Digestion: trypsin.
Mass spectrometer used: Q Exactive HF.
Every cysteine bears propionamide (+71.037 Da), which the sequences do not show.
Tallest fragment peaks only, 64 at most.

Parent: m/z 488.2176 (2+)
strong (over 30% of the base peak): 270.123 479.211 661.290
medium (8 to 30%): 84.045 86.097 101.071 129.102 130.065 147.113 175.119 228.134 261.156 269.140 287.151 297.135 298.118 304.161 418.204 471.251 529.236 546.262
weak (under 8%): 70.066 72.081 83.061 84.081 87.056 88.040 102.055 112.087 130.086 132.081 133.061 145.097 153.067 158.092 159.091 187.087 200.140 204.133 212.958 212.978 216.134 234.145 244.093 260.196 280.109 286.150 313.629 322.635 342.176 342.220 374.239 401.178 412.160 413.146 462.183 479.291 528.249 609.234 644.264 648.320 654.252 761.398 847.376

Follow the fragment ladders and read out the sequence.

A precursor at m/z 488.2176 with charge 2+ means a neutral mass of 974.421 Da.

y ions, from the C-terminus, starting at water plus a proton (19.018):
y1 175.119: +156.101 = R
y2 304.161: +129.042 = E
y3 418.204: +114.043 = N
y4 546.262: +128.058 = Q
y5 661.290: +115.028 = D
y6 847.376: +186.086 = W
Subtracting the last y ion from MH+: 128.05 = Q

QWDQNER is the matched peptide, and its calculated mass is 974.421 Da.

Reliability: 0.99
Fragment matches: 175.119: y1, 304.161: y2, 418.204: y3, 546.262: y4, 661.290: y5, 847.376: y6, 158.092: y1-NH3, 286.150: y2-H2O, 401.178: y3-NH3, 528.249: y4-H2O, 529.236: y4-NH3, 644.264: y5-NH3, 322.635: y5-NH3 2+, 297.135: b2-H2O, 298.118: b2-NH3, 412.160: b3-H2O, 413.146: b3-NH3, 101.071: a1, 287.151: a2, 479.211: p-H2O 2+, 244.093: internal DQ, 84.045: imm E-H2O, 87.056: imm N, 88.040: imm D, 102.055: imm E, 112.087: imm R-NH3, 159.091: imm W